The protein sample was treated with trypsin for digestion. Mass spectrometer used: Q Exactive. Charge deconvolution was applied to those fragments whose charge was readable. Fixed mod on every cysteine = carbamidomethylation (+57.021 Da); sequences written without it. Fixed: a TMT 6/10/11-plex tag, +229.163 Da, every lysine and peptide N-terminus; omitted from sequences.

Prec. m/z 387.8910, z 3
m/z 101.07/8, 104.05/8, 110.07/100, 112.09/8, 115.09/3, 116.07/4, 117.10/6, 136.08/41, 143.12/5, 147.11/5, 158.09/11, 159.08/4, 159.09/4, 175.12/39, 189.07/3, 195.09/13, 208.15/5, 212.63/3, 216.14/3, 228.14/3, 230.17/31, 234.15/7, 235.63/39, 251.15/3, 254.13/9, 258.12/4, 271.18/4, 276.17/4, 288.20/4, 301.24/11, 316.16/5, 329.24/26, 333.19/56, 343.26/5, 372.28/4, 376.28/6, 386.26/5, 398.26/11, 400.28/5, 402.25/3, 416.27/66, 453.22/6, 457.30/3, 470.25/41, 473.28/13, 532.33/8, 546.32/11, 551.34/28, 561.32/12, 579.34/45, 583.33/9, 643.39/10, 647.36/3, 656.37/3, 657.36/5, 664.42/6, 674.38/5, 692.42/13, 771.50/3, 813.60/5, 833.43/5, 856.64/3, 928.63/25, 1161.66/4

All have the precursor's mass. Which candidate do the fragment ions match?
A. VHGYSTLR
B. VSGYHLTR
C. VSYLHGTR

Best fit: C
A count of matched b and y ions gives 4 for A, 6 for B and 11 for C.

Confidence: 0.99
Ion assignments:
| m/z | ion |
|---|---|
| 110.07 | Imm-H |
| 112.09 | Imm-R-NH3 |
| 136.08 | Imm-Y |
| 158.09 | y1-NH3 |
| 159.08 | internal-GT |
| 175.12 | y1 |
| 195.09 | internal-HG |
| 230.17 | tag ion |
| 235.63 | y4++ |
| 251.15 | internal-LH |
| 276.17 | y2 |
| 301.24 | a1 |
| 316.16 | y3-NH3 |
| 329.24 | b1 |
| 333.19 | y3 |
| 398.26 | b2-H2O |
| 416.27 | b2 |
| 453.22 | y4-NH3 |
| 470.25 | y4 |
| 551.34 | a3 |
| 561.32 | b3-H2O |
| 579.34 | b3 |
| 583.33 | y5 |
| 664.42 | a4 |
| 692.42 | b4 |
| 833.43 | y7 |
| 1161.66 | parent |